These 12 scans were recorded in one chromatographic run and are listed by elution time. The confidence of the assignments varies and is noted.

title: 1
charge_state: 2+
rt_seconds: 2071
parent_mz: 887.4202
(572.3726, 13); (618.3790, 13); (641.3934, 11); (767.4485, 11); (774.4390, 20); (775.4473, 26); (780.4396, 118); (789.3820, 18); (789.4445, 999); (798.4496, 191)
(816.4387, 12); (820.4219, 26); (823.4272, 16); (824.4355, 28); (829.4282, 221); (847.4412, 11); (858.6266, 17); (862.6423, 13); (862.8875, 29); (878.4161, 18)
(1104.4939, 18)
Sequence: (tmt)-SRVS(ph)YSS(ph)QNK(tmt) (low) / (tmt)-SRVS(ph)YS(ph)SQNK(tmt) (very low)
These differ only in where the modification sits.
Precursor neutral mass: 1772.826 Da
Peak labels (best match): b_3 572.3726; y_3 618.3790; b_4-H3PO4 641.3934; y_5-H3PO4 774.4390; precursor-H2O(2+) 878.4161; y_7-H3PO4 1104.4939

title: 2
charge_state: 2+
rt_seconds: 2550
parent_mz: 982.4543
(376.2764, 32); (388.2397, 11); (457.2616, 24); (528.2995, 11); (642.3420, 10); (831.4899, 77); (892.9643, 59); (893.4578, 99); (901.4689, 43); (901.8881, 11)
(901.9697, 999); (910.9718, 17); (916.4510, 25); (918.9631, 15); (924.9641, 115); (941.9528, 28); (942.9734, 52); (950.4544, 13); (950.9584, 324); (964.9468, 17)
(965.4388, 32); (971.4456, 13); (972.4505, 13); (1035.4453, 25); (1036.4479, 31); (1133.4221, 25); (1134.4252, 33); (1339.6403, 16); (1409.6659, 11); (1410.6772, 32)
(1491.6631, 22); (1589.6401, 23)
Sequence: (tmt)-SAS(ph)ANM(ox)MDNQNVK(tmt) (low) / (tmt)-SAS(ph)ANMM(ox)DNQNVK(tmt) (very low)
These differ only in where the modification sits.
Precursor neutral mass: 1962.894 Da
Peak labels (best match): y_1 376.2764; b_2 388.2397; b_3-H3PO4 457.2616; b_4-H3PO4 528.2995; b_5-H3PO4 642.3420; y_5 831.4899; precursor-CH4SO(2+) 950.4544; b_8-H3PO4 1035.4453; b_8-H3PO4 iso1 1036.4479; b_8 1133.4221; b_8 iso1 1134.4252; y_10 1409.6659

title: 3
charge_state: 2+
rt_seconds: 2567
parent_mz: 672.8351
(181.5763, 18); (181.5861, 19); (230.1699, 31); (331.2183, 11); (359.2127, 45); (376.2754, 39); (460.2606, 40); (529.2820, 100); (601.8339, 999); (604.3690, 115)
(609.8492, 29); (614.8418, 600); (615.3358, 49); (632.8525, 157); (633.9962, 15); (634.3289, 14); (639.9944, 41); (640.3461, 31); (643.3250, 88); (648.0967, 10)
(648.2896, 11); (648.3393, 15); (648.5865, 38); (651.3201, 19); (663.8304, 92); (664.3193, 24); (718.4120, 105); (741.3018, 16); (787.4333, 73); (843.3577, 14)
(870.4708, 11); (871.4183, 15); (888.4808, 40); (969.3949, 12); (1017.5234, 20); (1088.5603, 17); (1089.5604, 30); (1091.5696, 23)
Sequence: (tmt)-ETS(ph)NPMK(tmt) (very high)
Modifications: a TMT 6/10/11-plex tag on the N-terminus, phosphorylation on S3 and a TMT 6/10/11-plex tag on K7
Elemental formula: C48[13C]8H96N11[15N]2O20PS
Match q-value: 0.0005
Precursor neutral mass: 1343.656 Da
Residues whose order the peaks leave open: P5-M6
Peak labels: whole tag 230.1699; a_1 331.2183; b_1 359.2127; y_1 376.2754; b_2 460.2606; b_3-H3PO4 529.2820; y_3 604.3690; b_4-H3PO4 643.3250; precursor-H2O(2+) 663.8304; precursor-NH3(2+) 664.3193; y_4 718.4120; b_4 741.3018; y_5-H3PO4 787.4333; b_6-H3PO4 871.4183; y_6-H3PO4 888.4808; b_6 969.3949

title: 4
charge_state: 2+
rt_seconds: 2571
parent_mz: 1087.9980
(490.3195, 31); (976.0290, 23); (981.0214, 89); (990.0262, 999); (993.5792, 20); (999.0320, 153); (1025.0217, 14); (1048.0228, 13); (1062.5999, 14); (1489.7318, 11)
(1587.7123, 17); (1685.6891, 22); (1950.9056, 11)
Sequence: (tmt)-NK(tmt)YES(ph)S(ph)NEDNK(tmt) (high)
Modifications: a TMT 6/10/11-plex tag on the N-terminus, a TMT 6/10/11-plex tag on K2, phosphorylation on S5, phosphorylation on S6 and a TMT 6/10/11-plex tag on K11
Elemental formula: C77[13C]12H144N19[15N]3O36P2
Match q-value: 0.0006
Precursor neutral mass: 2173.981 Da
Residues whose order the peaks leave open: N1-E4, S5-D9, N10-K11
Peak labels: y_2 490.3195; b_4 993.5792; b_5-H3PO4 1062.5999; b_9-H3PO4 1587.7123; b_9 1685.6891

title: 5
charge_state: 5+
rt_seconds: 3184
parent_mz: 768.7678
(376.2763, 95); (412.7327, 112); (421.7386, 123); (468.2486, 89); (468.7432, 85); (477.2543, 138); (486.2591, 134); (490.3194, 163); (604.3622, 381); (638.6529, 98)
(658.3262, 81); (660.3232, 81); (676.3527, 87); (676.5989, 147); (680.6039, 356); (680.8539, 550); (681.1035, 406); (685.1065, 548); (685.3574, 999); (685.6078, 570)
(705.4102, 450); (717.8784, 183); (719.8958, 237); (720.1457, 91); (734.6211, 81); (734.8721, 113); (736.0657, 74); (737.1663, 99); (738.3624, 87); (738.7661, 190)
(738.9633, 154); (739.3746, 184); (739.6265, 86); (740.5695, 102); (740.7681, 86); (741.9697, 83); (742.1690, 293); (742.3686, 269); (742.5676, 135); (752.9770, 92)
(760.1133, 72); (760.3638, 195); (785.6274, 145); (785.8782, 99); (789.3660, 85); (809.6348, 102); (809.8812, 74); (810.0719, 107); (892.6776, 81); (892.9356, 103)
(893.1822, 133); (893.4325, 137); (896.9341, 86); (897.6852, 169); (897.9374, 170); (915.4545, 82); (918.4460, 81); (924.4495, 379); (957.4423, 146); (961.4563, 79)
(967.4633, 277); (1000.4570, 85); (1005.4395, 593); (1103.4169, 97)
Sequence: (tmt)-TMES(ph)ETDK(tmt)REHEANNTLSQEEHTNNK(tmt) (low) / (tmt)-T(ph)MESETDK(tmt)REHEANNTLSQEEHTNNK(tmt) (very low)
These differ only in where the modification sits.
Precursor neutral mass: 3838.803 Da
Peak labels (best match): y_1 376.2763; y_5-H2O(2+) 412.7327; y_5(2+) 421.7386; y_6-H2O(2+) 477.2543; y_6(2+) 486.2591; y_2 490.3194; y_3 604.3622; y_9(2+) 658.3262; b_4-H3PO4 660.3232; y_4 705.4102; b_5-H3PO4 789.3660; b_7-H3PO4 1005.4395; b_7 1103.4169

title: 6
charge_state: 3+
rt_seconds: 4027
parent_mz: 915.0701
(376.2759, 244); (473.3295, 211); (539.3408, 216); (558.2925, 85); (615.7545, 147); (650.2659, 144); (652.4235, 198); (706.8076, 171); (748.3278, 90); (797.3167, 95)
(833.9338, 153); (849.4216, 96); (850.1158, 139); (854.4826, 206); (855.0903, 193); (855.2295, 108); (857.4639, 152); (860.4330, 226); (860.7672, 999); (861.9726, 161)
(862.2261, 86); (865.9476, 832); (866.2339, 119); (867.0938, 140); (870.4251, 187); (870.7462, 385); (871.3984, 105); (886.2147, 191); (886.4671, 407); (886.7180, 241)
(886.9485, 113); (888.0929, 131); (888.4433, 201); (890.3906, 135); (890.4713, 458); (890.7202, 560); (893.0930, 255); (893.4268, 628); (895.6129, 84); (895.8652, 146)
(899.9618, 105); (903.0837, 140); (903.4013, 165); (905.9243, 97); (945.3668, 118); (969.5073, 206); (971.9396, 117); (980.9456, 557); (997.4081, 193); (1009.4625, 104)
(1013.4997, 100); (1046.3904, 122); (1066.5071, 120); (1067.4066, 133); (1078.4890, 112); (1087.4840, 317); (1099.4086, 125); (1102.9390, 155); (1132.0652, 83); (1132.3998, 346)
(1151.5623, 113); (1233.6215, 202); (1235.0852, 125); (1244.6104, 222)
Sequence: (tmt)-M(ox)NNNSHGDDS(ph)ITYDSDIYK(tmt) (low) / (tmt)-M(ox)NNNS(ph)HGDDSITYDSDIYK(tmt) (very low)
These differ only in where the modification sits.
Precursor neutral mass: 2742.188 Da
Peak labels (best match): y_1 376.2759; y_2 539.3408; b_9(2+) 615.7545; b_10-H3PO4(2+) 650.2659; y_3 652.4235; b_11-H3PO4(2+) 706.8076; b_12-H2O(2+) 797.3167; y_5 854.4826; b_14(2+) 945.3668; y_6 969.5073; b_16-H3PO4(2+) 997.4081; b_16(2+) 1046.3904; b_17(2+) 1102.9390; y_8 1233.6215

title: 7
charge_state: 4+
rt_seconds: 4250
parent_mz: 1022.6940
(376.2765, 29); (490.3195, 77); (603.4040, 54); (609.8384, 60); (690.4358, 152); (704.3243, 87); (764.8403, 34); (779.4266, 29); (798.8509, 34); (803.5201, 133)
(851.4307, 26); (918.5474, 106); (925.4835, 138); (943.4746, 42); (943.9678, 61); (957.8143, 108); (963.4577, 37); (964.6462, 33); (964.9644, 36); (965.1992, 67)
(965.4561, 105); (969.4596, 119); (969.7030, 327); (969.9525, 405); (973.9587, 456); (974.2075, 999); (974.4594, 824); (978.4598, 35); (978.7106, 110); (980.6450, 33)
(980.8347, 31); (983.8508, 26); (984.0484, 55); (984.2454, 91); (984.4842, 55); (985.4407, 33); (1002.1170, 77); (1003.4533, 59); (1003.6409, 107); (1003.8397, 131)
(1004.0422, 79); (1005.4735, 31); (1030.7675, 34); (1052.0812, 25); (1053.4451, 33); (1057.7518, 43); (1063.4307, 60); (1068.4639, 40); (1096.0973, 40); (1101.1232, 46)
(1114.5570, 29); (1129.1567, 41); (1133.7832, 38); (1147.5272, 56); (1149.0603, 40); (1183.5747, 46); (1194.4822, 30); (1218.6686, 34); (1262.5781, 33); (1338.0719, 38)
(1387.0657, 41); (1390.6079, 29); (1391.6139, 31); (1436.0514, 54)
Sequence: (tmt)-MNNDSNLENEHS(ph)S(ph)NNINAHETDYHDISINK(tmt) (moderate) / (tmt)-MNNDSNLENEHS(ph)SNNINAHET(ph)DYHDISINK(tmt) (very low)
These differ only in where the modification sits.
Precursor neutral mass: 4086.747 Da
Peak labels (best match): y_1 376.2765; y_2 490.3195; y_3 603.4040; y_8(2+) 609.8384; y_4 690.4358; b_4 704.3243; b_12-H3PO4(2+) 798.8509; y_5 803.5201; y_6 918.5474; y_14(2+) 943.4746; y_14(2+) iso1 943.9678; b_8 1147.5272; y_8 1218.6686; b_10 1390.6079; b_10 iso1 1391.6139

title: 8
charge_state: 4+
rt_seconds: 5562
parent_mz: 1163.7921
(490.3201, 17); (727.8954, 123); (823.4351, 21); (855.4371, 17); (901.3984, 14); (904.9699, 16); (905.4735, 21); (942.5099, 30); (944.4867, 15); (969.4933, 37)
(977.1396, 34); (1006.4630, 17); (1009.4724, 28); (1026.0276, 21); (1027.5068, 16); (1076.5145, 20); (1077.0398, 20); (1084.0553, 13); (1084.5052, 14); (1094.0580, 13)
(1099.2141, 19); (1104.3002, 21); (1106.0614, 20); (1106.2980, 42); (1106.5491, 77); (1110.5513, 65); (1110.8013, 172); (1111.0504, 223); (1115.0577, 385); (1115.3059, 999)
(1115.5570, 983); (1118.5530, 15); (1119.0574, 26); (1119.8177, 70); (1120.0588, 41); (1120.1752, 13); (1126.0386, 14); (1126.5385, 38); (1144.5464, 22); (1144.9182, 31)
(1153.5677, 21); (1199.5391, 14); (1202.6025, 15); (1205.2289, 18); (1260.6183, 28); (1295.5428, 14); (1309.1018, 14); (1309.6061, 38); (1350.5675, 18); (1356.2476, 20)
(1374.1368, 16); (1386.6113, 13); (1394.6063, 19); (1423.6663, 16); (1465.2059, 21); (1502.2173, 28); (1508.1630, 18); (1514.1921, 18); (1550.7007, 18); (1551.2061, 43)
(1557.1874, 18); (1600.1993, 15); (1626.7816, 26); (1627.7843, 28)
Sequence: (tmt)-EYTSINTNNSSSVPLGRGES(ph)VDEVAS(ph)DGIARDYSTNTK(tmt) (very low) / (tmt)-EYTSINTNNS(ph)SSVPLGRGESVDEVAS(ph)DGIARDYSTNTK(tmt) (very low) / (tmt)-EYTSINTNNSSS(ph)VPLGRGESVDEVAS(ph)DGIARDYSTNTK(tmt) (very low) / (tmt)-EYTSINT(ph)NNSSSVPLGRGESVDEVAS(ph)DGIARDYSTNTK(tmt) (very low)
These differ only in where the modification sits.
Precursor neutral mass: 4651.139 Da
Peak labels (best match): y_11(2+) 727.8954; b_5 823.4351; y_14-H3PO4(2+) 855.4371; y_15-H3PO4(2+) 904.9699; y_15-H3PO4(2+) iso1 905.4735; y_6 942.5099; y_16-H3PO4(2+) 969.4933; y_25(3+) 1009.4724; b_19(2+) 1118.5530; b_19(2+) iso1 1119.0574; b_21-H3PO4(2+) 1202.6025; b_22(2+) 1309.1018; b_22(2+) iso1 1309.6061; b_11-NH3 1423.6663; b_27-H3PO4(2+) 1550.7007; b_27-H3PO4(2+) iso1 1551.2061; b_13 1626.7816; b_13 iso1 1627.7843

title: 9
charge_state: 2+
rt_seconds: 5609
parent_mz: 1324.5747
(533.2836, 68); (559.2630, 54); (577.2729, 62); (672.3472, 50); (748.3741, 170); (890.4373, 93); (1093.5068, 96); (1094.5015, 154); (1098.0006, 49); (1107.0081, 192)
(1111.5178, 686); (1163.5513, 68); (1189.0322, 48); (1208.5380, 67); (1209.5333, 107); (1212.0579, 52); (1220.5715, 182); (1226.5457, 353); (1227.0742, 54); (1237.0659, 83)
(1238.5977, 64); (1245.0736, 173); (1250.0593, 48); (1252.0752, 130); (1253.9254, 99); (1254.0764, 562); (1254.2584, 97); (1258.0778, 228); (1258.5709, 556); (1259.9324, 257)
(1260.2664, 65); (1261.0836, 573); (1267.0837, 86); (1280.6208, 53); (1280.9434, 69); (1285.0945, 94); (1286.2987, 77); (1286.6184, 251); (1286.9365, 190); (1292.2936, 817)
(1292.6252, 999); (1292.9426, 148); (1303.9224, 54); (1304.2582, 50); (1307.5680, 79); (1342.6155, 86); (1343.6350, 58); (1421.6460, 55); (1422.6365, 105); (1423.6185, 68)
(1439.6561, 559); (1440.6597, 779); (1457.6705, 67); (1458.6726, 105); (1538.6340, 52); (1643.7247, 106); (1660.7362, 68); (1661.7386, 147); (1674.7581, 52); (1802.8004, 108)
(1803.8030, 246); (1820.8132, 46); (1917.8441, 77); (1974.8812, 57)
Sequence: (ac)-S(ph)NIHTLAEYRDDYAENTPFNR (moderate) / (ac)-SNIHT(ph)LAEYRDDYAENTPFNR (very low)
These differ only in where the modification sits.
Precursor neutral mass: 2647.135 Da
Peak labels (best match): y_4 533.2836; b_5-H3PO4 577.2729; y_6 748.3741; b_8-H3PO4 890.4373; y_9-H2O 1093.5068; y_18-NH3(2+) 1098.0006; y_9 1111.5178; y_10-H2O 1208.5380; y_10 1226.5457; b_10 1307.5680; b_12-H3PO4 1439.6561; b_12-H3PO4 iso1 1440.6597; y_13 1660.7362; b_15-H3PO4 1802.8004

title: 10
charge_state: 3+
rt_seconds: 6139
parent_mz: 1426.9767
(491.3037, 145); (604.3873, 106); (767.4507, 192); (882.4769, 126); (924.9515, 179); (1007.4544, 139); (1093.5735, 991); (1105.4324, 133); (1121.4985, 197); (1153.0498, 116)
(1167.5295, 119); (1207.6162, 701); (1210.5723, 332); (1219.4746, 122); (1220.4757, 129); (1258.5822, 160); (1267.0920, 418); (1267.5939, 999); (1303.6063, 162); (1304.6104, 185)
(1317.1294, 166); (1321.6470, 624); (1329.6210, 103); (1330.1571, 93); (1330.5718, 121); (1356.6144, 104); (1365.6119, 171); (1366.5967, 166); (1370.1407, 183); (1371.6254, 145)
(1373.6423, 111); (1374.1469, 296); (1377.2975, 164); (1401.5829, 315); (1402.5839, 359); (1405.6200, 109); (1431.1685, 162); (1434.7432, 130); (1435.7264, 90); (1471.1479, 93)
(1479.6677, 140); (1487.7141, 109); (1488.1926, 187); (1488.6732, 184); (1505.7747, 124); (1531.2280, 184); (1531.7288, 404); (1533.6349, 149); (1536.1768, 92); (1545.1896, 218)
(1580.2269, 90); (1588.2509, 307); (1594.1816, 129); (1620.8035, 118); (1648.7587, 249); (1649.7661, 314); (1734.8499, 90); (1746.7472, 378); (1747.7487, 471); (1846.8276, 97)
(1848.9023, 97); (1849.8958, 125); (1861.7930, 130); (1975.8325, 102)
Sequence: (ac)-SNNTT(ph)THNINSINNVNNNDNINNDALNNPNDYLDK(tmt) (very low) / (ac)-S(ph)NNTTTHNINSINNVNNNDNINNDALNNPNDYLDK(tmt) (very low) / (ac)-SNNT(ph)TTHNINSINNVNNNDNINNDALNNPNDYLDK(tmt) (very low) / (ac)-SNNTTT(ph)HNINSINNVNNNDNINNDALNNPNDYLDK(tmt) (very low)
These differ only in where the modification sits.
Precursor neutral mass: 4277.908 Da
Peak labels (best match): y_2 491.3037; y_3 604.3873; y_4 767.4507; y_5 882.4769; y_14(2+) 924.9515; b_9-H3PO4 1007.4544; y_7 1093.5735; b_9 1105.4324; b_10-H3PO4 1121.4985; y_18(2+) 1153.0498; y_8 1207.6162; b_10 1219.4746; b_10 iso1 1220.4757; y_20-NH3(2+) 1258.5822; y_20(2+) 1267.0920; y_20(2+) iso1 1267.5939; y_22(2+) 1373.6423; y_22(2+) iso1 1374.1469; b_12-H2O 1401.5829; b_12-H2O iso1 1402.5839; y_10 1434.7432; y_11 1505.7747; b_13 1533.6349; y_12 1620.8035; b_15-H3PO4 1648.7587; b_15-H3PO4 iso1 1649.7661; y_13 1734.8499; b_15 1746.7472; b_31-H2O(2+) 1747.7487; y_14 1848.9023; y_14 iso1 1849.8958

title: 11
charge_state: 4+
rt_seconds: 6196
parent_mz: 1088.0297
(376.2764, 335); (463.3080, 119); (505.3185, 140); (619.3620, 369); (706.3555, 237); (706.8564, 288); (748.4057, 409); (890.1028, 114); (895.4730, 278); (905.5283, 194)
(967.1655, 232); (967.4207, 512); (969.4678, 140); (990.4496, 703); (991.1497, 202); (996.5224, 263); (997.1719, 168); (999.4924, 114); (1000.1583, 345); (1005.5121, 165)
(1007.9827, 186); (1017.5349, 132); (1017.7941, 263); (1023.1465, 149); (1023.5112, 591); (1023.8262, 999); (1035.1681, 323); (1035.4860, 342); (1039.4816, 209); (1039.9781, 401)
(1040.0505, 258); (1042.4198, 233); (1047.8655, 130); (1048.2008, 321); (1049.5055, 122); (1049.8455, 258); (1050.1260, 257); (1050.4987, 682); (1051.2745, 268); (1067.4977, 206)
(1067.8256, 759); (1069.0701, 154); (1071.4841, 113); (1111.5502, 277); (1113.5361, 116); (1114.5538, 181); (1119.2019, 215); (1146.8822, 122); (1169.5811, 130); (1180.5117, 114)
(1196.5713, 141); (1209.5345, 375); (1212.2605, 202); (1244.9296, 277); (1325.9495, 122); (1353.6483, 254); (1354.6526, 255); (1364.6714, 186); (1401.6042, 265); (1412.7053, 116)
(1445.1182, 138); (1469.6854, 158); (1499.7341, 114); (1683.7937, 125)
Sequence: (tmt)-VREIEES(ph)QNDITNVK(tmt)EEDTIDNQDTFENEK(tmt) (moderate) / (tmt)-VREIEESQNDIT(ph)NVK(tmt)EEDTIDNQDTFENEK(tmt) (very low) / (tmt)-VREIEESQNDITNVK(tmt)EEDT(ph)IDNQDTFENEK(tmt) (very low)
These differ only in where the modification sits.
Precursor neutral mass: 4348.090 Da
Peak labels (best match): y_1 376.2764; y_2 505.3185; y_3 619.3620; b_10-H3PO4(2+) 706.3555; b_10-H3PO4(2+) iso1 706.8564; y_4 748.4057; y_5 895.4730; y_6 996.5224; b_21(3+) 999.4924; y_7 1111.5502; y_9 1353.6483; y_9 iso1 1354.6526

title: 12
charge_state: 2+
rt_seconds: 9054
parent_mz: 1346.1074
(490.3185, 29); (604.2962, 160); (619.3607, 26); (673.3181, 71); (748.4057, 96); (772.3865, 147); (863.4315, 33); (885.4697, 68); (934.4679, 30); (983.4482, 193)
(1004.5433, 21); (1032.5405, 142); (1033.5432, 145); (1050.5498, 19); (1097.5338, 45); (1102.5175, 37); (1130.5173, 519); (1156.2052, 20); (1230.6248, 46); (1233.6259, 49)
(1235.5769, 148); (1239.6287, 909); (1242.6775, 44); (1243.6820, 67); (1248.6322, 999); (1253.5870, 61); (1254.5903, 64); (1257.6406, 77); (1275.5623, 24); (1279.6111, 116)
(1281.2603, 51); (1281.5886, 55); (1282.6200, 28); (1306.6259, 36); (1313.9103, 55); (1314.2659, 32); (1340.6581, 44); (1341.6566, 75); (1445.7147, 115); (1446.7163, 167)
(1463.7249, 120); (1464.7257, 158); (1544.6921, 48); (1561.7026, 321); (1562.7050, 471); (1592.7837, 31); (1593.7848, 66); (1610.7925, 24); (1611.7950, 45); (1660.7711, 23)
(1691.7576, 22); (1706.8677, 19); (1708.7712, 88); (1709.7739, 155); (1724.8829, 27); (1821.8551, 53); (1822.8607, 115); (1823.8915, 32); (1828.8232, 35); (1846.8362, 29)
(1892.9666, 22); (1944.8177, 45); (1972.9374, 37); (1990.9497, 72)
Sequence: (tmt)-VC(cam)DS(ph)VLFPISS(ph)YADEENK(tmt) (moderate) / (tmt)-VC(cam)DS(ph)VLFPIS(ph)SYADEENK(tmt) (very low)
These differ only in where the modification sits.
Precursor neutral mass: 2690.200 Da
Peak labels (best match): y_2 490.3185; b_3 604.2962; y_3 619.3607; b_4-H3PO4 673.3181; y_4 748.4057; b_5-H3PO4 772.3865; y_5 863.4315; b_6-H3PO4 885.4697; y_6 934.4679; b_6 983.4482; b_7-H3PO4 1032.5405; b_7-H3PO4 iso1 1033.5432; y_7 1097.5338; a_7 1102.5175; b_7 1130.5173; b_9-H3PO4 1242.6775; y_9-H3PO4 1253.5870; y_9-H3PO4 iso1 1254.5903; b_9 1340.6581; y_11-H3PO4 1463.7249; y_11-H3PO4 iso1 1464.7257; y_11 1561.7026; y_11 iso1 1562.7050; y_12-H3PO4 1610.7925; y_12-H3PO4 iso1 1611.7950; y_12-NH3 1691.7576; y_12 1708.7712; y_12 iso1 1709.7739; y_13 1821.8551; y_13 iso1 1822.8607

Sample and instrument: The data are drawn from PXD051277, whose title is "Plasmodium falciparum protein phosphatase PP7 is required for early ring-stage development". Biological source: Plasmodium falciparum 3D7. The enzyme used for digestion was trypsin. These are CID spectra acquired on Orbitrap Eclipse.